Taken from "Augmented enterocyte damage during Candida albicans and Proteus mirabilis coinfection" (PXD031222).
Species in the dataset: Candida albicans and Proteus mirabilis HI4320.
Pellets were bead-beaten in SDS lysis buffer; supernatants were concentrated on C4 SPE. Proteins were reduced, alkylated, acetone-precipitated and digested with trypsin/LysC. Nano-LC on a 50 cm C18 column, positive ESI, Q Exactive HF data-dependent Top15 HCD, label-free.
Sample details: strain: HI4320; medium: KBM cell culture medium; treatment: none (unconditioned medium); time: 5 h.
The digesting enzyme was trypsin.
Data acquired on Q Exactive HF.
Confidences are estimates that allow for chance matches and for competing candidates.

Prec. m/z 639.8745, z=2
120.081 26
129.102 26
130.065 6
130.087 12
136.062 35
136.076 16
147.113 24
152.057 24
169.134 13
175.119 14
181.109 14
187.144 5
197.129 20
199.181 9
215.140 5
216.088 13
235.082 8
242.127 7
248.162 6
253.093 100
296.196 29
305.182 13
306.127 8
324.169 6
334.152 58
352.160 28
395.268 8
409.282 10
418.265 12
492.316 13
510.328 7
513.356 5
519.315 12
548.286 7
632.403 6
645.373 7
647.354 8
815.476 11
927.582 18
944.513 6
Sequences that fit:
#1 HDVPVVLTLGTK 0.99
Modified residues: none
Elemental formula: C58H99N15O17
Theoretical neutral mass: 1277.7343 Da
Precursor error: +0.1 ppm
Matched intensity: 67%
From protein: Guanosine-inosine kinase (gsk, B4F1P9)
Taxon: Proteus mirabilis
Neutral mass: 1277.734 Da
Stretches of unproven order: H1-D2, P4-V5
Peak identities:
120.081 26 unassigned
129.102 26 y1-H2O
130.065 6 unassigned
130.087 12 y1-NH3
136.062 35 unassigned
136.076 16 unassigned
147.113 24 y1
152.057 24 unassigned
169.134 13 int(VP-CO)
175.119 14 unassigned
181.109 14 unassigned
187.144 5 int(LT-CO)
197.129 20 int(VP)
199.181 9 unassigned
215.140 5 int(LT)
216.088 13 unassigned
235.082 8 b2-H2O
242.127 7 unassigned
248.162 6 y2
253.093 100 b2
296.196 29 int(VPV)
305.182 13 y3
306.127 8 unassigned
324.169 6 a3
334.152 58 b3-H2O
352.160 28 b3
395.268 8 int(VPVV)
409.282 10 int(PVVL)
418.265 12 y4
492.316 13 unassigned
510.328 7 int(PVVLT)
513.356 5 unassigned
519.315 12 y5
548.286 7 b5
632.403 6 y6
645.373 7 unassigned
647.354 8 b6
815.476 11 unassigned
927.582 18 y9
944.513 6 unassigned